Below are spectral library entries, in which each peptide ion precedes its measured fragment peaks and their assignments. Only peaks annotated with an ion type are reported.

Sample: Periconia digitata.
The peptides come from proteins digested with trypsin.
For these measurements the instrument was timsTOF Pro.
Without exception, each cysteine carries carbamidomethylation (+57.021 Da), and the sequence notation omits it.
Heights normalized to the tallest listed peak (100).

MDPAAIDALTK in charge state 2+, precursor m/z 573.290
1) 355.158 2 int DPAA
2) 413.235 1 int IDAL
3) 547.301 4 y5
4) 660.387 14 y6
5) 731.426 25 y7
6) 802.463 18 y8
7) 899.515 100 y9
8) 1014.537 16 y10
Probability correct: 99%